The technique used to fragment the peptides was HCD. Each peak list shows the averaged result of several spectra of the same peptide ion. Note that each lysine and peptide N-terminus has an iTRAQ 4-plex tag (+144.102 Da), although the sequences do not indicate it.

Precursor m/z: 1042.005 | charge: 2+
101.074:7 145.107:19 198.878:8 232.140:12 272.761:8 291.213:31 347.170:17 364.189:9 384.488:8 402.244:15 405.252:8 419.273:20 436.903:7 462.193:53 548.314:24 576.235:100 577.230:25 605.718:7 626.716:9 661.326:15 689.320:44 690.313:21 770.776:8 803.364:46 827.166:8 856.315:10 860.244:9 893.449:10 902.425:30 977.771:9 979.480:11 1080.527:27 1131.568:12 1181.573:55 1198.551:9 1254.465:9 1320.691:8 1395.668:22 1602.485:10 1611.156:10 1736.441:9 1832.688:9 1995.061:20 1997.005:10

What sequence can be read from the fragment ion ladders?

Precursor m/z 1042.005, charge 2+, neutral mass 2081.995 Da.

y series | from C-terminus | start H2O + H+ (19.018):
y1 291.213: +272.195 = K(+144.10)
y2 419.273: +128.060 = Q
y3 548.314: +129.041 = E
y? 979.480: +431.166 = a gap, not read here
y? 1080.527: +101.047 = T
y? 1181.573: +101.046 = T
Final y -> MH+: 901.43 = a gap, not read here

Take a proton (1.007) as the start and read the b series from the N-terminus:
b1 232.140: +231.133 = S with the terminal +144.10
b2 347.170: +115.030 = D
b3 462.193: +115.023 = D
b4 576.235: +114.042 = N
b5 689.320: +113.085 = L/I
b6 803.364: +114.044 = N
b7 902.425: +99.061 = V

Reading, N- to C-terminus: SDDNLNVTT[431.166]EQK (unresolved stretches are given as masses). Read L as L or I.

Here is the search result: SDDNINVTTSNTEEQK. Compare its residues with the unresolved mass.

Gap 431.166 -> SNTE (431.165)
Its calculated mass is 2081.996 Da, and the precursor gives 2081.995.

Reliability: almost certain
Fragment ions:
  145.107 tag ion
  232.140 b1
  291.213 y1
  347.170 b2
  402.244 y2-NH3
  419.273 y2
  462.193 b3
  548.314 y3
  576.235 b4
  577.230 b4 iso1
  661.326 a5
  689.320 b5
  690.313 b5 iso1
  803.364 b6
  902.425 b7
  979.480 y7
  1080.527 y8
  1181.573 y9